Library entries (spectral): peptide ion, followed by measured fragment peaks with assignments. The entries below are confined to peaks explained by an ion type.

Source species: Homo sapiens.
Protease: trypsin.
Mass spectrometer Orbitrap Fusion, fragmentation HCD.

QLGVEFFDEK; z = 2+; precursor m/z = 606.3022
-----
120.081   89 (Imm-F)
129.102   100 (y1-H2O)
130.086   29 (y1-NH3)
147.113   42 (y1)
157.097   13 (internal-GV)
201.123   27 (internal-VE-CO)
214.155   53 (a2)
224.139   15 (b2-H2O)
225.123   20 (b2-NH3)
229.118   12 (internal-VE)
242.150   20 (b2)
249.125   15 (internal-EF-CO)
258.145   59 (y2-H2O)
276.155   39 (y2)
277.119   16 (internal-EF)
286.140   11 (internal-GVE)
373.178   13 (y3-H2O)
381.215   15 (b4-NH3)
391.186   39 (y3)
410.170   12 (internal-FFD)
509.275   14 (b5-H2O)
538.249   47 (y4)
597.298   26 (precursor-H2O^2+)
656.338   11 (b6-H2O)
685.317   57 (y5)
796.353   30 (y6-H2O)
803.417   15 (b7-H2O)
814.364   80 (y6)
918.442   40 (b8-H2O)
970.458   77 (y8)
-----
Estimated confidence: 0.99

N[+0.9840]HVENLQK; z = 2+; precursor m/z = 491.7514
-----
129.102   36 (y1-H2O)
130.086   20 (y1-NH3)
147.113   22 (y1)
209.140   4 (internal-HV-CO)
225.099   23 (a2)
229.119   4 (internal-VE)
235.083   18 (b2-H2O)
236.066   18 (b2-NH3)
237.134   5 (internal-HV)
242.150   4 (internal-LQ)
244.093   5 (internal-EN)
253.093   100 (b2)
257.161   11 (y2-H2O)
258.145   25 (y2-NH3)
275.172   9 (y2)
334.151   8 (b3-H2O)
339.167   5 (internal-ENL-H2O)
343.161   18 (internal-VEN)
352.162   33 (b3)
357.175   5 (internal-ENL)
388.255   6 (y3)
425.725   4 (y7-NH3^2+)
434.238   10 (y7^2+)
456.246   8 (internal-VENL)
463.193   6 (b4-H2O)
480.220   8 (internal-HVEN)
481.205   20 (b4)
482.748   5 (precursor-H2O^2+)
483.243   7 (precursor-NH3^2+)
502.299   9 (y4)
567.256   7 (a5)
577.237   13 (b5-H2O)
578.227   8 (b5-NH3)
595.248   56 (b5)
613.332   4 (y5-H2O)
614.318   7 (y5-NH3)
631.343   20 (y5)
680.336   7 (a6)
690.322   9 (b6-H2O)
691.312   6 (b6-NH3)
708.333   27 (b6)
713.386   9 (y6-NH3)
730.410   36 (y6)
-----
Estimated confidence: 0.99

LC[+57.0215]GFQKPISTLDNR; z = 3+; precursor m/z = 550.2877
-----
120.081   9 (Imm-F)
133.042   4 (Imm-C(cam))
175.119   10 (y1)
177.103   7 (internal-GF-CO)
205.096   6 (internal-GF)
218.057   5 (internal-C[+57.0215]G)
246.126   4 (a2)
257.160   4 (internal-QK)
272.133   4 (y2-NH3)
274.122   8 (b2)
276.133   4 (internal-FQ)
289.162   29 (y2)
331.141   4 (b3)
333.153   5 (internal-GFQ)
365.128   10 (internal-C[+57.0215]GF)
404.186   5 (y3)
493.185   5 (internal-C[+57.0215]GFQ)
513.290   2 (y9-H2O^2+)
517.272   6 (y4)
522.291   4 (y9^2+)
618.323   9 (y5)
688.366   8 (y12^2+)
705.352   30 (y6)
759.873   3 (y13-NH3^2+)
768.386   14 (y13^2+)
818.433   8 (y7)
897.467   9 (y8-H2O)
898.464   28 (y8-NH3)
915.491   100 (y8)
1043.581   10 (y9)
-----
Estimated confidence: 0.99